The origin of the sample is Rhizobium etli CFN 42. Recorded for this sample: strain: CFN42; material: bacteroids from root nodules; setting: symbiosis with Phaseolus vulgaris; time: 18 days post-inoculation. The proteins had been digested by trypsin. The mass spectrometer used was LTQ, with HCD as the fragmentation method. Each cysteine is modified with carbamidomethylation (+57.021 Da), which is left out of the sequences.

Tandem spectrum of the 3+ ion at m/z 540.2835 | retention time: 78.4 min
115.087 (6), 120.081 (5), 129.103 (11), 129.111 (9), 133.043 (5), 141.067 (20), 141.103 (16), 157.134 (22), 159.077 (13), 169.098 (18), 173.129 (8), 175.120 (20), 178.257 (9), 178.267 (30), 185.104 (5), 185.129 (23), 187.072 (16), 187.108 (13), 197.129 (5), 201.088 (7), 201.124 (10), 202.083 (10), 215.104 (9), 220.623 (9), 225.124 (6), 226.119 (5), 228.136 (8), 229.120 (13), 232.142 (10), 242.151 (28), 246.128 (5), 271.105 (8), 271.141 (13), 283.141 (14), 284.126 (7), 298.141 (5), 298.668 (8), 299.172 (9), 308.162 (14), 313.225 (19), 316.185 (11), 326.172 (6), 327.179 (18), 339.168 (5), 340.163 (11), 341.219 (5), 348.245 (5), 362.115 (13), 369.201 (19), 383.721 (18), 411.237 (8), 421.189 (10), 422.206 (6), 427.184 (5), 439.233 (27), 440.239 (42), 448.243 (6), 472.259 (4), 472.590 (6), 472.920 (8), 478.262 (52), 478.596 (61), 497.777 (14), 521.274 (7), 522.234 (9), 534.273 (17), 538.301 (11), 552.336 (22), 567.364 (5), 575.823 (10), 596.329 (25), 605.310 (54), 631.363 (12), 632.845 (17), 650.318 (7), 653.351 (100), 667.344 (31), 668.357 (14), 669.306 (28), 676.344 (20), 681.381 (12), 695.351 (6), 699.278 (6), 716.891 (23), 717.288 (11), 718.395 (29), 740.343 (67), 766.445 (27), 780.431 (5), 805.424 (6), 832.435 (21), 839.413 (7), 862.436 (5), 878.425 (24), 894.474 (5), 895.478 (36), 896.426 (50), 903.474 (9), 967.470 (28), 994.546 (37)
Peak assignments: 159.08 = a(2), 175.12 = y(1), 185.10 = y(3)^2, 187.07 = b(2), 220.62 = y(4)^2, 228.14 = internal IGG, 232.14 = y(2), 271.14 = internal NGV, 283.14 = internal PAN, 284.13 = b(3), 298.67 = y(6)^2, 327.18 = y(7)^2, 340.16 = internal PANG, 369.20 = y(3), 383.72 = y(8)^2, 439.23 = y(9)-H2O^2, 440.24 = y(4), 448.24 = y(9)^2, 478.26 = y(15)^3, 478.60 = y(15)^3+i, 497.78 = y(10)^2, 538.30 = y(11)-H2O^2, 575.82 = y(12)^2, 596.33 = y(6), 632.85 = y(13)^2, 653.35 = y(7), 668.36 = y(14)^2, 716.89 = y(15)^2, 895.48 = y(9), 994.55 = y(10)
Call: ADPANGVVEIGGVAHGR
Confidence: firm
Other possibilities: none found
Precursor error: +3.9 ppm
Share of listed intensity explained: 41%
Cleavages seen: 13 of 16
Protein: Probable acetyltransferase protein (RHE_CH03633, Q2K448)
Residues: 99-115
Organism: Rhizobium etli
Neutral mass: 1617.829 Da
Apparently also in the isolation window: SNCLALMDR, charge 2, m/z 540.25; its peaks: 202.08 = b(2), 362.12 = b(3), 421.19 = y(3), 534.27 = y(4), 605.31 = y(5), 718.40 = y(6), 878.43 = y(7)